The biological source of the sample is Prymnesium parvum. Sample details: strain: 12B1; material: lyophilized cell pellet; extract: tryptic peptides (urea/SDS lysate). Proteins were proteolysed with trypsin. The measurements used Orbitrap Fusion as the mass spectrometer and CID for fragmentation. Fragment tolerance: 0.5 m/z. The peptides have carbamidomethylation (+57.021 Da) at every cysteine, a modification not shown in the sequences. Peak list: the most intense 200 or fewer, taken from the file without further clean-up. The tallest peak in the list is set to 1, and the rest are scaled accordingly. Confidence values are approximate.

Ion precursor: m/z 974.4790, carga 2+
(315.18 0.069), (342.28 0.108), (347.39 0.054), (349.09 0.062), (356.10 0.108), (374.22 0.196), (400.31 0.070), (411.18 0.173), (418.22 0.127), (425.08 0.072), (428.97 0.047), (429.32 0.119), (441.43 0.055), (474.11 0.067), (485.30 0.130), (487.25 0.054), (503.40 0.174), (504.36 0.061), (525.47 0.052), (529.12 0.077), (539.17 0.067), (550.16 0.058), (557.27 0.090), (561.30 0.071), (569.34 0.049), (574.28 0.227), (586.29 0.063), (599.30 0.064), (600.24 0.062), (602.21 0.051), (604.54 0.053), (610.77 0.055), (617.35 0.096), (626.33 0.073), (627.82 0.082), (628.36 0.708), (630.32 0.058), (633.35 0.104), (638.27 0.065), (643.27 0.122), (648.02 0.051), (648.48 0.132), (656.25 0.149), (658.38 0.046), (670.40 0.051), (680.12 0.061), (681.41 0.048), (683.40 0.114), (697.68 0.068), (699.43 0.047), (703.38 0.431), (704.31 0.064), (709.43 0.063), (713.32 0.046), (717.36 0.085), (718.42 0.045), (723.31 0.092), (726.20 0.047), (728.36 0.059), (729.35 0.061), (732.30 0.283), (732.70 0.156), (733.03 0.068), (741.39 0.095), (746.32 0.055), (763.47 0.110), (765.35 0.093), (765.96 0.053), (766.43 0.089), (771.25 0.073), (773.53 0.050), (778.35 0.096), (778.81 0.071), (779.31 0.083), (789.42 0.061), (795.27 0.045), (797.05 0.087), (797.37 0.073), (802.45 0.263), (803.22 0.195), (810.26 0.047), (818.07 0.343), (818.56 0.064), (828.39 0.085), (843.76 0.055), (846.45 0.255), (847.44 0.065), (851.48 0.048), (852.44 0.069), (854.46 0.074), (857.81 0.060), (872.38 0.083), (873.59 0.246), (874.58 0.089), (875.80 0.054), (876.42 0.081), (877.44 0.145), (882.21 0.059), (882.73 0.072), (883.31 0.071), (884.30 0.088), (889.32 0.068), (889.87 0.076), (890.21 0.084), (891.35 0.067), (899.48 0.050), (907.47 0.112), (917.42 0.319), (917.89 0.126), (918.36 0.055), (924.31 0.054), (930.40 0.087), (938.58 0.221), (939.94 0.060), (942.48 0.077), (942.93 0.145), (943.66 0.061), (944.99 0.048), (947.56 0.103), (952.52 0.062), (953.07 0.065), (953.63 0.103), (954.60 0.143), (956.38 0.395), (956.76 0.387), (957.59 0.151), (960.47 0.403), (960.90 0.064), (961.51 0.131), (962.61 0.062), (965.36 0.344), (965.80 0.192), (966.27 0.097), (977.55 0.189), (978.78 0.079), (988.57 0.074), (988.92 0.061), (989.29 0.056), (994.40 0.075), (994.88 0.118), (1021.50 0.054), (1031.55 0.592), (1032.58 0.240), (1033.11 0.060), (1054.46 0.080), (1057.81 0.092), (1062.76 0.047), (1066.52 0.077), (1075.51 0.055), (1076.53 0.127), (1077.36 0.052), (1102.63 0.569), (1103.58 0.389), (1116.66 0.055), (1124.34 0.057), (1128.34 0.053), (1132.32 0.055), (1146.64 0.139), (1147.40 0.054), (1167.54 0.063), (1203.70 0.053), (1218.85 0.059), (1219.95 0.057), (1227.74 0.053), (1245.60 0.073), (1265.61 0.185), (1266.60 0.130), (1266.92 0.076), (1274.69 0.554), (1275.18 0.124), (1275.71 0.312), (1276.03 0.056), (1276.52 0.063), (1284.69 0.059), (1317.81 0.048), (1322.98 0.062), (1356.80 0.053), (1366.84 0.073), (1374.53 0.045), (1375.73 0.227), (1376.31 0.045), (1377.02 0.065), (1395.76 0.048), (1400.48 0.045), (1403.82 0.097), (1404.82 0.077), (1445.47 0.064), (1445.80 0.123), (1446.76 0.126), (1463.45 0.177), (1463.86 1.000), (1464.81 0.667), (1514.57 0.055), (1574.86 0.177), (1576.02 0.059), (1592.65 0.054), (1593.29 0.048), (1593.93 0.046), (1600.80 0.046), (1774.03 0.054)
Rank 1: LLEEPTYAASAVEAEGAAR 99%
Monoisotopic mass: 1946.9585 Da; Error: -7.7 ppm; Intensity explained: 39%; Bond coverage: 14 of 18; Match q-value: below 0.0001; Species: Prymnesium parvum
Matched peaks:
ion	m/z
y4	374.22
y5	503.40
y6	574.28
y7	703.38
y8	802.45
y9	873.59
y10	960.47
y11	1031.55
y12	1102.63
y13	1265.61
y13++	633.35
y15	1463.86
y15++	732.30
y16++	797.05
y18++	917.89
b4	485.30
b6	683.40
b7	846.45
b8	917.42
b9	988.57
b10	1075.51
b11	1146.64
b12	1245.60
b14	1445.80
b15	1574.86
b18	1774.03
y6-NH3	557.27
y10-H2O	942.48
y15-NH3	1446.76
b7-H2O	828.39
b8-H2O	899.48
b12-H2O	1227.74
a7	818.56
prec-H2O++	965.36
y5 13C	504.36
y7 13C	704.31
b7 13C	847.44
y9 13C	874.58
y11 13C	1032.58
y12 13C	1103.58
y13 13C	1266.60
y15 13C	1464.81
b15 13C	1576.02